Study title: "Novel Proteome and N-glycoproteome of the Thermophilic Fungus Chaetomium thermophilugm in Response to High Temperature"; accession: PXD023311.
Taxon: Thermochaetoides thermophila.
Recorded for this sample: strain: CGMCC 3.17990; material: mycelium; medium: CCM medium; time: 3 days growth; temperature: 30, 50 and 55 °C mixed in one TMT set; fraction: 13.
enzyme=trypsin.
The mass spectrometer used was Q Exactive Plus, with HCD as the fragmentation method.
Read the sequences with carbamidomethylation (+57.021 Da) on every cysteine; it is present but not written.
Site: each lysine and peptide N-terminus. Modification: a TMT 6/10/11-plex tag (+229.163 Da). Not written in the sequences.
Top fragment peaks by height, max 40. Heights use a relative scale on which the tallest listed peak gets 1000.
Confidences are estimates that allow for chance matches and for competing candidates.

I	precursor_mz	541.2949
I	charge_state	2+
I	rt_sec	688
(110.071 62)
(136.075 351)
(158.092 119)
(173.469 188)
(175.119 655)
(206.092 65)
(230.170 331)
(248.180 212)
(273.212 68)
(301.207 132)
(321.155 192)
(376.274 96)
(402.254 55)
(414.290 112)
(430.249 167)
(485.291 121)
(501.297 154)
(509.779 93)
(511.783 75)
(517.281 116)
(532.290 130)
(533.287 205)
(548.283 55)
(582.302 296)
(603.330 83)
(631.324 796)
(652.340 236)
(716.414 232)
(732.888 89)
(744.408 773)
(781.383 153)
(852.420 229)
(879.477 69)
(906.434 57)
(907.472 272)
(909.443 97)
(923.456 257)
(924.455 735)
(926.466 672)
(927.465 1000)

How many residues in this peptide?
The peptide is 7 residues long.

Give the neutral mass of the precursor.
Evaluating 2 × (m/z − 1.00728) gives 1080.575 Da.

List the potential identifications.
AESNLYR - 0.99

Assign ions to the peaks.
631.324 -> b(4); 744.408 -> b(5); 175.119 -> y(1); 136.075 -> imm. Y; 230.170 -> cleaved tag; 907.472 -> b(6); 652.340 -> y(5); 716.414 -> a(5); 321.155 -> y(2)-NH3; 430.249 -> b(2); 781.383 -> y(6); 301.207 -> b(1); 532.290 -> precursor-H2O(2+); 158.092 -> y(1)-NH3; 517.281 -> b(3); 603.330 -> a(4); 879.477 -> a(6); 273.212 -> a(1); 548.283 -> y(4)-NH3; 402.254 -> a(2)

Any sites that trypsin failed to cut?
No missed cleavages.